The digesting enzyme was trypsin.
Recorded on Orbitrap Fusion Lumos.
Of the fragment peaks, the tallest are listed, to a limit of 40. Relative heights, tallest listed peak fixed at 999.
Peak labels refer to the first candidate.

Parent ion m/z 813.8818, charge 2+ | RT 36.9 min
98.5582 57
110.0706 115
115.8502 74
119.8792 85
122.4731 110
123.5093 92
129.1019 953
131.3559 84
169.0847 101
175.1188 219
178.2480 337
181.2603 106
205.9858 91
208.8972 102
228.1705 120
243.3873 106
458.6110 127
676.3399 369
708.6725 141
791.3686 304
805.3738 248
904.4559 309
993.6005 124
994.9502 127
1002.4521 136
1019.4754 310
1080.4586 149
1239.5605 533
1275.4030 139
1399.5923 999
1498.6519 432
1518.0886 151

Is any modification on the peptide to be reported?
Yes, specifically carbamidomethylation on C3.

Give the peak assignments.
y1 +R	175.1188
y5	676.3399
y6 +D	791.3686
y7 +I	904.4559
y8 +D	1019.4754
y10 +GY	1239.5605
y11 +C[+57.0215]	1399.5923
y12 +V	1498.6519
b2 +KV	228.1705
b9	1080.4586
y8-NH3	1002.4521
prec-NH3^2	805.3738

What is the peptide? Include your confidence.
{"KVC[+57.0215]GYDIDEWSVR": "99%"}

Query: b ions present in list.
b2 and b9.

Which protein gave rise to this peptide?
Ribosomal protein L11 methyltransferase (prmA, A0A0S3UHZ7), residues 177 to 189.